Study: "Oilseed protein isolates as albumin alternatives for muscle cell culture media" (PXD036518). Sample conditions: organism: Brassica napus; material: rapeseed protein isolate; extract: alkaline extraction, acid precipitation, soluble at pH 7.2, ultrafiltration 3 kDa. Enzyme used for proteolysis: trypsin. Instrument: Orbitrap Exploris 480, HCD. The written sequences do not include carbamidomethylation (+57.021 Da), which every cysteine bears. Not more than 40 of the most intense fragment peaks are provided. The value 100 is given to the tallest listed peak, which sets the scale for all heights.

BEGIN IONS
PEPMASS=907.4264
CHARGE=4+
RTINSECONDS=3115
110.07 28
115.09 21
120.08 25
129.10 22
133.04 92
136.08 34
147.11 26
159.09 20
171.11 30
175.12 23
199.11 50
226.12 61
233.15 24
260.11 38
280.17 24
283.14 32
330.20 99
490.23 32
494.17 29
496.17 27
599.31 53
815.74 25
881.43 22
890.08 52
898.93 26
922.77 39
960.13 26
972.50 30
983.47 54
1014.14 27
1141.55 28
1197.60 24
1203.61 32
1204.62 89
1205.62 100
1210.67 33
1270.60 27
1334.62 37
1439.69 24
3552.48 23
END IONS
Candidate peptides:
- PQGPQQRPPLLQQCCNELHQEEPLCVCPTL [90%]
Modifications: only the fixed ones
Calculated monoisotopic mass: 3625.6898 Da
Precursor mass error: -3.7 ppm
Share of listed intensity explained: 35%
Measured neutral mass: 3625.676 Da
Cleavage: one end was not made by the enzyme
Order not fixed by the main ion series: P1-Q2, P4-H19, Q20-E22, P23-L24, C25-V26, T29-L30
Peak labels:
y2 233.15
y3 330.20
y4 490.23
b2 226.12
b3 283.14
b19^2 1141.55
b22^2 1334.62
b22^3 890.08
b24^2 1439.69
b24^3 960.13
imm. H 110.07
imm. C(cam) 133.04